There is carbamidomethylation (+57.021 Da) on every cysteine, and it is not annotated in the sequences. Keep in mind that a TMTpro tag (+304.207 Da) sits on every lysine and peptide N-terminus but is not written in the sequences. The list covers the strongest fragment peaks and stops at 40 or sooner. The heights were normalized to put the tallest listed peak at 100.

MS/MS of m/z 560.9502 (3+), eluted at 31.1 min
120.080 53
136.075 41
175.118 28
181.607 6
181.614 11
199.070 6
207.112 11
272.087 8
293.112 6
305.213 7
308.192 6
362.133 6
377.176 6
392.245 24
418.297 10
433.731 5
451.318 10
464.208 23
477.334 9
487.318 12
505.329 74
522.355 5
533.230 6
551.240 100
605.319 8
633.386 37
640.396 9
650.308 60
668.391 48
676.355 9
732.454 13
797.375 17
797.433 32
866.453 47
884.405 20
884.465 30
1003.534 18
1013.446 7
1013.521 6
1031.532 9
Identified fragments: 551.24 [y(5)], 505.33 [b(2)], 650.31 [y(6)], 120.08 [Imm-F], 668.39 [b(3)], 866.45 [b(5)-H2O], 136.08 [Imm-Y], 797.43 [b(4)], 884.47 [b(5)], 175.12 [y(1)], 392.25 [b(1)], 464.21 [y(4)], 884.41 [y(8)], 1003.53 [a(6)], 797.38 [y(7)], 487.32 [b(2)-H2O], 1031.53 [b(6)], 477.33 [a(2)], 640.40 [a(3)], 305.21 [tag ion], 1013.45 [y(9)], 377.18 [y(3)], 1013.52 [b(6)-H2O], 293.11 [int(YE)], 533.23 [y(5)-H2O]
Plausible peptides:
1. SLYESFVSSSDR - 99%
Elemental formula: C67[13C]7H114N16[15N]2O26; Calculated monoisotopic mass: 1679.8327 Da; Matched intensity: 82%; From protein: Negative elongation factor E (NELFE, P18615); Species: Homo sapiens; Precursor neutral mass: 1679.829 Da; Order not shown by the fragments: S10-D11

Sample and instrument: The sample originates from Homo sapiens. Proteins were proteolysed with trypsin. Measured on Orbitrap Eclipse (HCD).